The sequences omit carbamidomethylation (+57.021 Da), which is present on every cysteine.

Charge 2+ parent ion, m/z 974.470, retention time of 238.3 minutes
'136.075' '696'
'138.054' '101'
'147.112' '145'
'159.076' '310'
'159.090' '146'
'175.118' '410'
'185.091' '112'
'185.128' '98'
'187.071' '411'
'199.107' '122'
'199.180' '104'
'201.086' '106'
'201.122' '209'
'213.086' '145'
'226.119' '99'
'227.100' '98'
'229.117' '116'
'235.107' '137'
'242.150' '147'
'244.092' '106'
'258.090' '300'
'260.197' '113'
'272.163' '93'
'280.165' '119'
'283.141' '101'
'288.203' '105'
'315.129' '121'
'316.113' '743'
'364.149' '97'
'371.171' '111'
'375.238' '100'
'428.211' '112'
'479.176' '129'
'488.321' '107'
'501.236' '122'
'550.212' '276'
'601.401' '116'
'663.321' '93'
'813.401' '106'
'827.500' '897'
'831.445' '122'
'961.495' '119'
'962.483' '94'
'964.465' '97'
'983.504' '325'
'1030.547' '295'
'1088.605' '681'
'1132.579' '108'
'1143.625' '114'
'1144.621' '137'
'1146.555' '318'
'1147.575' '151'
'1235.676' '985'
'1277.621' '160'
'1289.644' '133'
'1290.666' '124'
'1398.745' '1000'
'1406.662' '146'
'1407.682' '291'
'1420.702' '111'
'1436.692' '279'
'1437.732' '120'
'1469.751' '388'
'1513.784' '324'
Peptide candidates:
1. DAEYAYFNFPELLSLR, probability 99%
PTMs: none
Intensity explained: 54%
Bonds covered: 12 of 15
Source protein: Probable ATP-dependent RNA helicase DDX60 (DDX60, Q8IY21)
Location: 89-104
Peaks accounted for:
'136.075' '696' Imm-Y
'138.054' '101' none
'147.112' '145' none
'159.076' '310' a2
'159.090' '146' none
'175.118' '410' y1
'185.091' '112' none
'185.128' '98' none
'187.071' '411' b2
'199.107' '122' internal PE-CO
'199.180' '104' none
'201.086' '106' internal AE
'201.122' '209' internal LS
'213.086' '145' none
'226.119' '99' none
'227.100' '98' internal PE
'229.117' '116' none
'235.107' '137' internal YA
'242.150' '147' none
'244.092' '106' none
'258.090' '300' none
'260.197' '113' none
'272.163' '93' none
'280.165' '119' none
'283.141' '101' none
'288.203' '105' y2
'315.129' '121' none
'316.113' '743' b3
'364.149' '97' internal AEY
'371.171' '111' none
'375.238' '100' y3
'428.211' '112' none
'479.176' '129' b4
'488.321' '107' y4
'501.236' '122' none
'550.212' '276' b5
'601.401' '116' y5
'663.321' '93' none
'813.401' '106' none
'827.500' '897' y7
'831.445' '122' none
'961.495' '119' none
'962.483' '94' none
'964.465' '97' none
'983.504' '325' none
'1030.547' '295' none
'1088.605' '681' y9
'1132.579' '108' none
'1143.625' '114' none
'1144.621' '137' none
'1146.555' '318' none
'1147.575' '151' none
'1235.676' '985' y10
'1277.621' '160' none
'1289.644' '133' none
'1290.666' '124' none
'1398.745' '1000' y11
'1406.662' '146' none
'1407.682' '291' none
'1420.702' '111' none
'1436.692' '279' none
'1437.732' '120' none
'1469.751' '388' none
'1513.784' '324' none

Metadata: The material is from Homo sapiens. The sample: strain: OVISE; material: cultured cells; genotype: ARID1A mutant with tet-inducible wild-type ARID1A; treatment: vehicle (DMSO); time: 96 h; medium: RPMI 1640 with 10% fetal calf serum. Enzymatic digestion was performed using trypsin. The method of fragmentation was HCD.